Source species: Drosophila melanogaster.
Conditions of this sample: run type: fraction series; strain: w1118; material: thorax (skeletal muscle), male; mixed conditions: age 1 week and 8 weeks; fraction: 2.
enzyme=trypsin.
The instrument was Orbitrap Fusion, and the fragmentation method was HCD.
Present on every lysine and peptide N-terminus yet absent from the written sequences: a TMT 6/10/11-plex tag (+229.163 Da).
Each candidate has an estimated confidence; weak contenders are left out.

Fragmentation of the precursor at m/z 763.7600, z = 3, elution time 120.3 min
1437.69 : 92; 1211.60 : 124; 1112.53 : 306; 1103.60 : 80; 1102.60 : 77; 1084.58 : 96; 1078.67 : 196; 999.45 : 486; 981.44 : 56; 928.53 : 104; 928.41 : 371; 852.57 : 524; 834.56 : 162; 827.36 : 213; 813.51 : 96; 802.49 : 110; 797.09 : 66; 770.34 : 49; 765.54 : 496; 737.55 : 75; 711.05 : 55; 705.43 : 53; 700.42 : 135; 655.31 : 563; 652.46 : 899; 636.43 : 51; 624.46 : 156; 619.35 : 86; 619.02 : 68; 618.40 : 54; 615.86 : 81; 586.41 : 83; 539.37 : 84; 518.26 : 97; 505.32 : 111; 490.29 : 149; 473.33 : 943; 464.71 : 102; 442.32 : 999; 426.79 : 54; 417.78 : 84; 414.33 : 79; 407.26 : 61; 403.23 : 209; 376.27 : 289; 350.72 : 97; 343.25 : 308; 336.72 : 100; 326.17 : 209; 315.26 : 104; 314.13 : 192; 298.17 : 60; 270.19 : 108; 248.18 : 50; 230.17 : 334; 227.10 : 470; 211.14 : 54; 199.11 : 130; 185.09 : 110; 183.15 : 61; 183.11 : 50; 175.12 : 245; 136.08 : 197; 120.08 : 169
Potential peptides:
* LVPIISPEVLATGDHDLDR (prob. 99%)
PTMs: only the fixed ones
Molecular formula: C99[13C]4H170N25[15N]O32
Calculated mass: 2288.2579 Da
Cleavages seen: 16 of 18
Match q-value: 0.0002
Order not shown by the fragments: P7-E8, L17-D18
Annotation:
1437.69 : 92 [y_13]; 1211.60 : 124 [y_11]; 1112.53 : 306 [y_10]; 1103.60 : 80 [?]; 1102.60 : 77 [?]; 1084.58 : 96 [?]; 1078.67 : 196 [b_8]; 999.45 : 486 [y_9]; 981.44 : 56 [y_9-H2O]; 928.53 : 104 [?]; 928.41 : 371 [y_8]; 852.57 : 524 [b_6]; 834.56 : 162 [b_6-H2O]; 827.36 : 213 [y_7]; 813.51 : 96 [?]; 802.49 : 110 [?]; 797.09 : 66 [?]; 770.34 : 49 [y_6]; 765.54 : 496 [b_5]; 737.55 : 75 [a_5]; 711.05 : 55 [?]; 705.43 : 53 [?]; 700.42 : 135 [?]; 655.31 : 563 [y_5]; 652.46 : 899 [b_4]; 636.43 : 51 [?]; 624.46 : 156 [a_4]; 619.35 : 86 [?]; 619.02 : 68 [?]; 618.40 : 54 [?]; 615.86 : 81 [?]; 586.41 : 83 [?]; 539.37 : 84 [b_3]; 518.26 : 97 [y_4]; 505.32 : 111 [?]; 490.29 : 149 [?]; 473.33 : 943 [?]; 464.71 : 102 [y_8^2]; 442.32 : 999 [b_2]; 426.79 : 54 [?]; 417.78 : 84 [?]; 414.33 : 79 [a_2]; 407.26 : 61 [?]; 403.23 : 209 [y_3]; 376.27 : 289 [?]; 350.72 : 97 [?]; 343.25 : 308 [b_1]; 336.72 : 100 [?]; 326.17 : 209 [PEV internal]; 315.26 : 104 [a_1]; 314.13 : 192 [SPE internal]; 298.17 : 60 [ISP internal]; 270.19 : 108 [?]; 248.18 : 50 [?]; 230.17 : 334 [tag ion]; 227.10 : 470 [PE internal]; 211.14 : 54 [PI internal]; 199.11 : 130 [PE-CO internal]; 185.09 : 110 [SP internal]; 183.15 : 61 [PI-CO internal]; 183.11 : 50 [?]; 175.12 : 245 [y_1]; 136.08 : 197 [?]; 120.08 : 169 [?]